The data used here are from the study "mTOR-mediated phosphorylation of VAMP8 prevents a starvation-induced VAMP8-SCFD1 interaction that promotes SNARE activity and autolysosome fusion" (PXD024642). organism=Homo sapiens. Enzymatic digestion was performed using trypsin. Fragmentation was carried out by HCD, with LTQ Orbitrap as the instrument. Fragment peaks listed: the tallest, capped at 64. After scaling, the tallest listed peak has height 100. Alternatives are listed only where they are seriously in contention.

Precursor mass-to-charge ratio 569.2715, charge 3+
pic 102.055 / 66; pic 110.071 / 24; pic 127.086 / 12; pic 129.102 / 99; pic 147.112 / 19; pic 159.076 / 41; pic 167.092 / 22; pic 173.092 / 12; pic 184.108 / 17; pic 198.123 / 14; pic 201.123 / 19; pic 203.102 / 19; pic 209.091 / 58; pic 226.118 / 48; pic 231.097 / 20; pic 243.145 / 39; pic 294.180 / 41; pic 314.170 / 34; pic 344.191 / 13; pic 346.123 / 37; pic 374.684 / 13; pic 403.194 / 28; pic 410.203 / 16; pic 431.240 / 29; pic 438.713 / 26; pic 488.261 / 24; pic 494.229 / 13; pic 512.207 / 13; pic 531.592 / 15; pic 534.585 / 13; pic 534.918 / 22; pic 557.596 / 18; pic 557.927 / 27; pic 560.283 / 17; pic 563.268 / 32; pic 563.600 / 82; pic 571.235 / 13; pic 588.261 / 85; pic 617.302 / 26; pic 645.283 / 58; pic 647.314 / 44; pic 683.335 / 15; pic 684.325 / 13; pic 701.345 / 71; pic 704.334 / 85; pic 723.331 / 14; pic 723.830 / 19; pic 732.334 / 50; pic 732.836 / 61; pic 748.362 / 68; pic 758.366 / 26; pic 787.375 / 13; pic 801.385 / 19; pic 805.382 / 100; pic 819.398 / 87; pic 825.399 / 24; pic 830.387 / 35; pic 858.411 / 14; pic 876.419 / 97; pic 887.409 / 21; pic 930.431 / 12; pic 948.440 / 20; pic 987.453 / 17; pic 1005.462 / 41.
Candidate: NKTEDLEATSE(cam)HFK (prob. 0.35) or NKTEDLEATSEH(cam)FK (prob. 0.25) or NKTEDLE(cam)ATSEHFK (prob. 0.15)
The doubt is over which residue is modified.
Neutral mass: 1704.793 Da
Fragment assignments for the leading candidate:
* 147.112 = y(1) +K
* 294.180 = y(2) +F
* 431.240 = y(3) +H
* 617.302 = y(4) +E(cam)
* 704.334 = y(5) +S
* 805.382 = y(6) +T
* 403.194 = y(6)++
* 876.419 = y(7) +A
* 438.713 = y(7)++
* 1005.462 = y(8) +E
* 732.334 = y(12)++
* 243.145 = b(2) +NK
* 344.191 = b(3) +T
* 588.261 = b(5) +ED
* 701.345 = b(6) +L
* 830.387 = b(7) +E
* 129.102 = y(1)-H2O
* 787.375 = y(6)-H2O
* 858.411 = y(7)-H2O
* 987.453 = y(8)-H2O
* 494.229 = y(8)-H2O++
* 723.331 = y(12)-H2O++
* 226.118 = b(2)-NH3
* 571.235 = b(5)-NH3
* 683.335 = b(6)-H2O
* 684.325 = b(6)-NH3
* 563.268 = precursor-H2O+++
* 563.600 = precursor-NH3+++
* 173.092 = internal-AT
* 203.102 = internal-TE-CO
* 231.097 = internal-TE
* 314.170 = internal-LEA
* 346.123 = internal-TED
* 512.207 = internal-TSE(cam)H
* 102.055 = imm. E
* 110.071 = imm. H
* 723.830 = y(12)-H2O++ isotope
* 732.836 = y(12)++ isotope